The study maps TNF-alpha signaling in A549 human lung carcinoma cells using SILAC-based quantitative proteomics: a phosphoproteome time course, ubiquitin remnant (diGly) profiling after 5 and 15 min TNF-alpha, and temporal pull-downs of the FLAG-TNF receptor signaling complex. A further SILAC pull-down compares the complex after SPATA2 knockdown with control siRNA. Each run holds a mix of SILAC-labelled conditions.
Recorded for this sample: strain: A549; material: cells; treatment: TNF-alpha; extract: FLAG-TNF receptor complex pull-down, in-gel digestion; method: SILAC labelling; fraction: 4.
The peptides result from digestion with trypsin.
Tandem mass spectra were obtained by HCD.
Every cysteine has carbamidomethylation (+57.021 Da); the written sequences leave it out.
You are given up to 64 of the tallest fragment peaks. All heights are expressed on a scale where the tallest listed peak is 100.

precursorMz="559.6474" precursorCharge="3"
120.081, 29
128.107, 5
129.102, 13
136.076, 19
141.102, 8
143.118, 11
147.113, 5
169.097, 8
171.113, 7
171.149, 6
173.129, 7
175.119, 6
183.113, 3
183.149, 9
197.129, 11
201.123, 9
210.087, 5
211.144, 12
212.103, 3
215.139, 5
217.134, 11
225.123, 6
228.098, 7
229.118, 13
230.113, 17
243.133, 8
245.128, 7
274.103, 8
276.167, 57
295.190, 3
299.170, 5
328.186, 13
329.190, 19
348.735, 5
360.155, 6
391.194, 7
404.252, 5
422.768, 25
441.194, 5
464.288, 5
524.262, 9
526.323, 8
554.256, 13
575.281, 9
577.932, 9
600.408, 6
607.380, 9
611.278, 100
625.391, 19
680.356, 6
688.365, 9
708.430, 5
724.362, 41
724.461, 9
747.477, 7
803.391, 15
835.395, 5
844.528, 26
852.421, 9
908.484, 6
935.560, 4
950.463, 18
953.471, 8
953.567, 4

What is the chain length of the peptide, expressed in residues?
14 residues long.

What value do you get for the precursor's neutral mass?
1675.920 Da, i.e. (m/z − 1.00728) × 3.

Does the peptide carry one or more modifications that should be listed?
The answer is yes: acetylation on the N-terminus.

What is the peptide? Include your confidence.
1. (+42.01)-IKELVVTQLGYDTR - firm, 99%

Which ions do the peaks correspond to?
a1	128.107
Imm-Y	136.076
int LG-CO	143.118
int LG	171.113
int VT-CO	173.129
y1	175.119
int VT-H2O	183.113
int VT	201.123
int TQ-H2O	212.103
int EL-CO	215.139
int EL-H2O	225.123
int TQ	230.113
int EL	243.133
y2	276.167
int QLG	299.170
y3	391.194
b7-H2O^2	404.252
b4	526.323
y4	554.256
b5-H2O	607.380
y5	611.278
b5	625.391
y12-H2O^2	688.365
y6	724.362
b6	724.461
y7-NH3	835.395
y7	852.421
b8-H2O	935.560
y8	953.471
b8	953.567

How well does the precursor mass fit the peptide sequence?
Theoretical m/z 559.6454; mass error +3.5 ppm.